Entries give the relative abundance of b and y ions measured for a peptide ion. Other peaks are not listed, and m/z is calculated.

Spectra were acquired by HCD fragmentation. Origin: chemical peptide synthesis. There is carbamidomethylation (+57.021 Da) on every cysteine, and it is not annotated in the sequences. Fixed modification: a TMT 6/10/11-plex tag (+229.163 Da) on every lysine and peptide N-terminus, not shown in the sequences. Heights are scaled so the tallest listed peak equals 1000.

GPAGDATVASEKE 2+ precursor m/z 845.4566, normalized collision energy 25
[287.192]=290 b1
[455.282]=90 b3
[505.318]=370 y2
[512.303]=60 b4
[627.330]=1000 b5
[634.361]=70 y3
[698.367]=60 b6
[702.364]=150 y12^2
[771.930]=710 b12^2
[792.430]=200 y5
[799.415]=90 b7
[891.498]=80 y6
[898.483]=120 b8
[969.520]=90 b9
[992.546]=70 y7
[1063.583]=530 y8
[1185.595]=90 b11
[1235.632]=60 y10
[1403.722]=40 y12

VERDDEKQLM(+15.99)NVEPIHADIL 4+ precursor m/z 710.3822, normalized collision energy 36
[132.102]=30 y1
[245.186]=70 y2
[307.695]=30 b3^2
[329.239]=20 b1
[365.208]=100 b4^2
[422.722]=310 b5^2
[444.250]=30 b7^3
[458.281]=30 b2
[486.937]=80 b8^3
[487.243]=60 b6^2
[524.631]=110 b9^3
[568.309]=90 y5
[573.643]=130 b10^3
[611.657]=340 b11^3
[644.680]=230 b12^3
[687.694]=1000 b13^3
[720.045]=620 b14^3
[729.409]=20 b4
[729.901]=40 b8^2
[757.740]=520 b15^3
[778.446]=40 y7
[786.443]=60 b9^2
[803.426]=20 b16^3
[844.436]=70 b5
[865.448]=30 b18^3
[916.982]=40 b11^2
[1031.038]=130 b13^2

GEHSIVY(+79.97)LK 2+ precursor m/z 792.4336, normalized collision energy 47
[287.192]=400 b1
[320.666]=120 b4^2
[376.276]=590 y1
[377.208]=30 b5^2
[416.234]=1000 b2
[489.360]=240 y2
[553.293]=570 b3
[640.325]=910 b4
[732.389]=90 y3
[753.409]=310 b5
[831.458]=100 y4
[852.478]=230 b6
[944.542]=20 y5
[1031.574]=30 y6
[1095.507]=30 b7

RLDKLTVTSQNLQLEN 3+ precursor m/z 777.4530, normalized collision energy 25
[133.061]=605 y1
[262.103]=500 y2
[307.695]=342 b3^2
[375.187]=500 y3
[386.271]=53 b1
[486.324]=53 b4^2
[503.246]=211 y4
[542.866]=53 b5^2
[593.390]=79 b6^2
[614.382]=132 b3
[642.924]=158 b7^2
[693.448]=132 b8^2
[736.964]=79 b9^2
[800.993]=184 b10^2
[858.014]=605 b11^2
[914.556]=526 b12^2
[978.586]=1000 b13^2
[1035.128]=316 b14^2
[1099.649]=132 b15^2

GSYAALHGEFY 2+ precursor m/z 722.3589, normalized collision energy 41
[182.081]=20 y1
[287.192]=20 b1
[329.150]=20 y2
[374.224]=70 b2
[465.256]=50 b7^2
[493.766]=70 b8^2
[537.287]=220 b3
[558.288]=10 b9^2
[608.324]=700 b4
[652.273]=10 y5
[679.361]=1000 b5
[792.445]=410 b6

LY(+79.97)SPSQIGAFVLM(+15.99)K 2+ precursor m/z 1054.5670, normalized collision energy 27
[343.254]=550 b1
[376.276]=790 y1
[523.311]=500 y2
[586.284]=610 b2
[636.395]=700 y3
[673.316]=940 b3
[735.464]=250 y4
[857.401]=160 b5
[882.532]=340 y5
[953.569]=180 y6
[985.459]=370 b6
[1010.591]=980 y7
[1098.543]=1000 b7
[1123.675]=410 y8
[1155.565]=180 b8
[1226.602]=250 b9
[1373.670]=280 b10
[1435.818]=390 y11
[1472.739]=360 b11
[1522.850]=260 y12
[1585.823]=270 b12
[1732.858]=140 b13
[1765.880]=150 y13

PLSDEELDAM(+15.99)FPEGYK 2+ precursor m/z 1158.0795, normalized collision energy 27
[376.276]=570 y1
[440.307]=240 b2
[527.339]=140 b3
[539.339]=110 y2
[596.361]=590 y3
[642.366]=720 b4
[771.409]=180 b5
[822.456]=1000 y5
[900.451]=260 b6
[969.524]=350 y6
[1013.535]=240 b7
[1116.560]=110 y7
[1128.562]=930 b8
[1187.597]=570 y8
[1199.599]=180 b9
[1302.624]=120 y9
[1346.635]=130 b10
[1415.708]=80 y10
[1673.793]=70 y12

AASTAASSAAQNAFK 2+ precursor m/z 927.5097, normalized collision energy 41
[301.207]=880 b1
[372.244]=600 b2
[376.276]=1000 y1
[459.276]=570 b3
[523.344]=480 y2
[560.324]=600 b4
[594.381]=340 y3
[631.361]=710 b5
[702.398]=560 b6
[708.424]=300 y4
[789.430]=290 b7
[836.483]=120 y5
[876.462]=220 b8
[907.520]=90 y6
[947.500]=160 b9
[978.557]=80 y7
[1018.537]=140 b10
[1065.589]=110 y8
[1146.595]=60 b11

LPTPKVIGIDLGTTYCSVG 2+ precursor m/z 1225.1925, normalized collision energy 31
[343.254]=1000 b1
[422.170]=150 y4
[541.355]=120 b3
[689.465]=180 b9^2
[746.979]=850 b10^2
[803.521]=190 b11^2
[832.032]=210 b12^2
[882.555]=340 b13^2
[933.079]=370 b14^2
[1014.611]=350 b15^2
[1094.626]=430 b16^2
[1138.142]=390 b17^2
[1187.676]=350 b18^2
[1377.923]=180 b9

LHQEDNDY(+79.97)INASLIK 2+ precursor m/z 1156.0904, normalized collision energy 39
[343.254]=550 b1
[376.276]=1000 y1
[480.313]=500 b2
[489.360]=450 y2
[541.259]=120 b7^2
[602.444]=220 y3
[608.372]=270 b3
[662.774]=200 b8^2
[689.476]=270 y4
[737.414]=180 b4
[760.513]=160 y5
[776.338]=60 b10^2
[811.856]=30 b11^2
[852.441]=350 b5
[874.556]=200 y6
[966.484]=90 b6
[984.967]=40 y14^2
[987.640]=70 y7
[1081.511]=230 b7
[1230.670]=60 y8
[1324.541]=30 b8
[1459.740]=30 y10